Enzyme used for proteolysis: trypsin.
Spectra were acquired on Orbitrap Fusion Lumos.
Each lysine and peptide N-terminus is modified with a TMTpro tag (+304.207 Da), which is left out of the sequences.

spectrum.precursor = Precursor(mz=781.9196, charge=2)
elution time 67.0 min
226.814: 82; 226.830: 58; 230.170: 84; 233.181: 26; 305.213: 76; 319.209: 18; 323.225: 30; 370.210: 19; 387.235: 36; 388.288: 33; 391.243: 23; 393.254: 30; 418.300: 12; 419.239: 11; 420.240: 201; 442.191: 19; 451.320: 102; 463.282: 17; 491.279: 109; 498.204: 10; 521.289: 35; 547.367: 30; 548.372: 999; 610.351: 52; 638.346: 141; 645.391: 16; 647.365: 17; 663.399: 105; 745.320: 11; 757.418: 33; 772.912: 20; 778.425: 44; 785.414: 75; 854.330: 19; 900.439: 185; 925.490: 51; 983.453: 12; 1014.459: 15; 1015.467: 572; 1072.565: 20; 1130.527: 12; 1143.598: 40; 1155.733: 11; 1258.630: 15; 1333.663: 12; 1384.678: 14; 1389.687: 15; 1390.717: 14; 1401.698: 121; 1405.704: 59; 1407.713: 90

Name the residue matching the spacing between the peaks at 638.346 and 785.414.
The interval measures 147.068 and matches phenylalanine (F), residue mass 147.068.

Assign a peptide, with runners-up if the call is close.
DAFFDDPK - confident

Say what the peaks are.
y2	548.372
b6	1015.467
b1	420.240
b5	900.439
b3	638.346
b2	491.279
y3	663.399
y1	451.320
intact tag	305.213
b4	785.414
a3	610.351
y5	925.490
y4	778.425
y7	1143.598
a4	757.418
parent-H2O++	772.912
y6	1072.565
a2	463.282
y3-H2O	645.391

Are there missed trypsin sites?
No missed cleavages.

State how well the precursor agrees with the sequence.
theoretical_mz=781.9210; error=-1.7 ppm.

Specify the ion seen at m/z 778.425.
m/z: 778.425 | Ion: y4 | Description: the last 4 residues (DDPK), charge 1+

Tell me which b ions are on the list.
b1, b2, b3, b4, b5 and b6.